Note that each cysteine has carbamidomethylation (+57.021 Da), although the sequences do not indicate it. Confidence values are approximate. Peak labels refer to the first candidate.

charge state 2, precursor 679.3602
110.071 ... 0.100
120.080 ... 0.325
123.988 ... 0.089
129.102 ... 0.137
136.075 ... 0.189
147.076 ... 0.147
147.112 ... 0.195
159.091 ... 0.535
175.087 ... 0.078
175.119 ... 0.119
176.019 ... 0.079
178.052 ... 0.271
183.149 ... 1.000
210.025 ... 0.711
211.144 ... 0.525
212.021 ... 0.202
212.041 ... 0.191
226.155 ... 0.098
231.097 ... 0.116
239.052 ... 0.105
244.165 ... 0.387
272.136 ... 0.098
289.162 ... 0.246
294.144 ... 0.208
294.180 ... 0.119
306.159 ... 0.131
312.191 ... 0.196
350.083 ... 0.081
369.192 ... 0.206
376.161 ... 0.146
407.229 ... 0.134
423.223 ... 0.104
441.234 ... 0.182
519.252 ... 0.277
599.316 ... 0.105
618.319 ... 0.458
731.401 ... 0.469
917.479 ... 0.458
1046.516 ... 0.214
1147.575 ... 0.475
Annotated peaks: imm W = 159.091, y1 = 175.119, a2 = 183.149, b2 = 211.144, int(TE) = 231.097, y2-NH3 = 272.136, y2 = 289.162, b3-H2O = 294.180, b3 = 312.191, b4-H2O = 423.223, b4 = 441.234, y4 = 519.252, y5 = 618.319, y6 = 731.401, y7 = 917.479, y8 = 1046.516, y9 = 1147.575
Leading candidate: PLTEWLVTENR
Posterior probability: 99%
Modifications: none
Elemental formula: C61H96N16O19
Mass error: +1.5 ppm
Explained intensity: 56%
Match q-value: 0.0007
From protein: Angiotensin-converting enzyme (Ace, P09470)
Protein positions: 1208-1218
Residues whose order the peaks leave open: P1-L2, T8-E9

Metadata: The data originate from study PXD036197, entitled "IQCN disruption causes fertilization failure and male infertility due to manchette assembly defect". Sample from Mus musculus. Sample conditions: strain: C57BL/6J; material: testis; time: 8 weeks of age; extract: calmodulin immunoprecipitation eluate. The proteins had been digested by trypsin. The peptides were measured on Q Exactive HF. Charge deconvolution was applied to those fragments whose charge was readable.